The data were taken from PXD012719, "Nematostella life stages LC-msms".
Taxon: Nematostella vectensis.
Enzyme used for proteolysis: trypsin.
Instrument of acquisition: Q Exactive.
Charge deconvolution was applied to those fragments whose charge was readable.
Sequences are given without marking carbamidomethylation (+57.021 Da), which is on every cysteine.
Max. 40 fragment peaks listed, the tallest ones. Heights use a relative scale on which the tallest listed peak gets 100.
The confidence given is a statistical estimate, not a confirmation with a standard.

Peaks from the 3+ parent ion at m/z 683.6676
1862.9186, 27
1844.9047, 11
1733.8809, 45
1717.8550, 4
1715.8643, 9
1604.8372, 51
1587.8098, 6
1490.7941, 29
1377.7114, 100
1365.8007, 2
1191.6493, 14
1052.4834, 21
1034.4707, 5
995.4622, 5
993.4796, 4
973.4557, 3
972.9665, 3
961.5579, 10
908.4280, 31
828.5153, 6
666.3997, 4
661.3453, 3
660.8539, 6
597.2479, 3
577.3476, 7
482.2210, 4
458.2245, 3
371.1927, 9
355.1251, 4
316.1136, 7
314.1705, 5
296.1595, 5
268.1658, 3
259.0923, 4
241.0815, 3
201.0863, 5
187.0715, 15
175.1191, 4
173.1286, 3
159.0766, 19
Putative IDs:
- DAEENLGETEIRDALFAR | 0.99
Modified residues: none
Formula: C86H137N25O33
Explained intensity: 74%
Bond coverage: 10 of 17
Protein match: 26S proteasome non-ATPase regulatory subunit 6 (NEMVEDRAFT_v1g195005, A7SZN8)
Position in protein: 90-107
Measured neutral mass: 2047.981 Da
Peak identities:
175.1191,y1
577.3476,y5
961.5579,y8
1191.6493,y10
660.8539,y11^2
1377.7114,y12
1490.7941,y13
1604.8372,y14
1733.8809,y15
1862.9186,y16
187.0715,b2
316.1136,b3
1587.8098,y14-NH3
1715.8643,y15-H2O
1844.9047,y16-H2O
159.0766,a2
201.0863,internal AE
241.0815,internal EE-H2O
259.0923,internal EE